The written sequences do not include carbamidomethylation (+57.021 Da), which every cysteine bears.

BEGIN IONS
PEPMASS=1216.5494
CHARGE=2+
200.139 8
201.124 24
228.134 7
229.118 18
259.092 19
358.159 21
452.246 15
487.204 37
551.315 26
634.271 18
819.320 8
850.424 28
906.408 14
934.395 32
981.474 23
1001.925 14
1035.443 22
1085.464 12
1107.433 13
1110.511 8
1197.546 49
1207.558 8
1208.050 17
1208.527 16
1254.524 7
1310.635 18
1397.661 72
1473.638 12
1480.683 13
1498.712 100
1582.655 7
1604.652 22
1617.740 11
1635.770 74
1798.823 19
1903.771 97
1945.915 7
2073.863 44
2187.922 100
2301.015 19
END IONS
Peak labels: 850.424 -> y8, 981.474 -> y9, 1110.511 -> y10, 1197.546 -> y11, 1310.635 -> y12, 1397.661 -> y13, 1498.712 -> y14, 1635.770 -> y15, 1798.823 -> y16, 1945.915 -> y17, 229.118 -> b2, 358.159 -> b3, 487.204 -> b4, 634.271 -> b5, 934.395 -> b7, 1035.443 -> b8, 1582.655 -> b13, 1903.771 -> b16, 1001.925 -> b17(2+), 2073.863 -> b18, 2187.922 -> b19, 2301.015 -> b20, 1480.683 -> y14-H2O, 1617.740 -> y15-H2O, 1085.464 -> b19-H2O(2+), 201.124 -> a2, 1207.558 -> p-H2O(2+), 1208.050 -> p-NH3(2+), 200.139 -> internal-NL-CO, 228.134 -> internal-NL, 259.092 -> internal-EE
First choice: DIEEFYHTSISEMPSDVANLI with a sodium ion in place of a proton (+21.982 Da); the site is not settled
Probability: 0.90
Not ruled out: none found
Neutral mass: 2431.084 Da

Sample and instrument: The study covers Spodoptera frugiperda and Trichoplusia ni. The sample: strain: High Five; material: cells; extract: tryptic peptides, high pH reversed-phase prefractionated; method: MaxQuant Andromeda peak list, HCD FTMS. The peptides result from digestion with trypsin. Where isotope peaks gave a fragment's charge, it was converted to its singly charged m/z.